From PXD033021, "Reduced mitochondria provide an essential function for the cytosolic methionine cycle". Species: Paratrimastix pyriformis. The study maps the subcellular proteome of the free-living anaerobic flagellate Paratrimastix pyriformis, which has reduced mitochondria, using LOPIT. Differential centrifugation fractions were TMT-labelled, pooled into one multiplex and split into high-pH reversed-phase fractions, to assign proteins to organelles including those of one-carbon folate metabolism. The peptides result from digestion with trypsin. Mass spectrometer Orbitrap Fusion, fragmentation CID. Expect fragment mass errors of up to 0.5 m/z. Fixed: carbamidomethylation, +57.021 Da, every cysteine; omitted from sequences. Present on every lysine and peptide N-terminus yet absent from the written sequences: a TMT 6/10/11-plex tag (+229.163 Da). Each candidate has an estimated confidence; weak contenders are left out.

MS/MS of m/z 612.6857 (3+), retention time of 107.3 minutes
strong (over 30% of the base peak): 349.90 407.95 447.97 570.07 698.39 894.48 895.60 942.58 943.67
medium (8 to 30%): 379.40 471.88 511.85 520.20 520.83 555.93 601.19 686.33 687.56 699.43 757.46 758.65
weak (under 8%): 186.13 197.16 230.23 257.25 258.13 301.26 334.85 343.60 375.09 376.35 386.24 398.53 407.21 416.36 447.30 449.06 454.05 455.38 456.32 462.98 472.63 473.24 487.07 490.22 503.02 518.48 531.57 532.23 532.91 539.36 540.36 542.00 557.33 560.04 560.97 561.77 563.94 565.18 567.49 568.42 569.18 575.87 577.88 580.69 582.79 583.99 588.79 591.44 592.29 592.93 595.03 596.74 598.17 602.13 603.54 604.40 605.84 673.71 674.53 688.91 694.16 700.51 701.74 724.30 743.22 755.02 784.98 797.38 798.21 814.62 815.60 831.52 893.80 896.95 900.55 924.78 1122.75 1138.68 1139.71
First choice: ILTEAGQPVPPELSR (99%)
Elemental formula: C79[13C]4H139N20[15N]O25; Matched intensity: 77%; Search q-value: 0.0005; Measured neutral mass: 1835.035 Da; Order not fixed by the main ion series: I1-L2, P11-R15
Ion assignments: y5 at 601.19 | y6 at 698.39 | y6^2 at 349.90 | y7 at 797.38 | y8 at 894.48 | y8^2 at 447.97 | y9^2 at 511.85 | b2 at 456.32 | b3 at 557.33 | b4 at 686.33 | b5 at 757.46 | b5^2 at 379.40 | b6 at 814.62 | b6^2 at 407.95 | b7 at 942.58 | b7^2 at 471.88 | b8^2 at 520.20 | b9 at 1138.68 | b9^2 at 570.07 | b3-18 at 539.36 | y5+i at 602.13 | y6+i at 699.43 | b5+i at 758.65 | y7+i at 798.21 | b6+i at 815.60 | y8+i at 895.60 | b7+i at 943.67